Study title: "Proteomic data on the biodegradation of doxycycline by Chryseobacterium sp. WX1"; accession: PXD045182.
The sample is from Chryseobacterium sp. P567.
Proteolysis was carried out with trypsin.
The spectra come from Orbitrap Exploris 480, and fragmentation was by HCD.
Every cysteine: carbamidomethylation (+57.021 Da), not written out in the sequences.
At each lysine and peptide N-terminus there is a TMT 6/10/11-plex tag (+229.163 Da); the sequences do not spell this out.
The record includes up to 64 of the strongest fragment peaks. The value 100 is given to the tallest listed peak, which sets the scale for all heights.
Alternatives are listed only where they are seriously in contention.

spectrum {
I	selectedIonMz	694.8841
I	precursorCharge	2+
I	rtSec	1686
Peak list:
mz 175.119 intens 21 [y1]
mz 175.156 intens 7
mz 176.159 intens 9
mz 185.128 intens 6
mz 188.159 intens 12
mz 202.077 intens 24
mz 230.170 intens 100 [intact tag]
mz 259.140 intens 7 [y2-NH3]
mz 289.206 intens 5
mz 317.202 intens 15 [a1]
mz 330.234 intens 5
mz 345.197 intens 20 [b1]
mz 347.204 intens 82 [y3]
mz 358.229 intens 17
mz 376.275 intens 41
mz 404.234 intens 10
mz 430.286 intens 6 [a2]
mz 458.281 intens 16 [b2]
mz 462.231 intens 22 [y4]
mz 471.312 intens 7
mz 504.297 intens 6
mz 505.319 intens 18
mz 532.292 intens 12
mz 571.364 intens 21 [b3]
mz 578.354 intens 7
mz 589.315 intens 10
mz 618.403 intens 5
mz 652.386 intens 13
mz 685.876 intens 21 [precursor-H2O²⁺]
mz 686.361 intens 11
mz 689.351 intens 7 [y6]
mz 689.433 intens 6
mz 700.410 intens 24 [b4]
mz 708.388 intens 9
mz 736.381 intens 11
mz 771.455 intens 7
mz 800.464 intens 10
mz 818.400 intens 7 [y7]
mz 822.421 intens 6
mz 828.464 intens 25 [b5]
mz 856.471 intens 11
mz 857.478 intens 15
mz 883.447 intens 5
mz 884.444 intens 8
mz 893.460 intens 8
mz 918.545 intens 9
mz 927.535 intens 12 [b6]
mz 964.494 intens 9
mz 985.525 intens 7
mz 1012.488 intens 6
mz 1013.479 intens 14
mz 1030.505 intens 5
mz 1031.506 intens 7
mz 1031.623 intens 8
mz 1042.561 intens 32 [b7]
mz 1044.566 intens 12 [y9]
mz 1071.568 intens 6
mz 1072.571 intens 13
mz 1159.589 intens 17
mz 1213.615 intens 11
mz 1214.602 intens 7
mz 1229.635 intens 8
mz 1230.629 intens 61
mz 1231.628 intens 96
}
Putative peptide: DLLEQVN(deam)ATR
Confidence: 99%
Chemical formula: C56[13C]4H102N15[15N]O21 | Calculated monoisotopic mass: 1387.7510 Da | Intensity explained: 42% | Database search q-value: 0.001 | Measured neutral mass: 1387.754 Da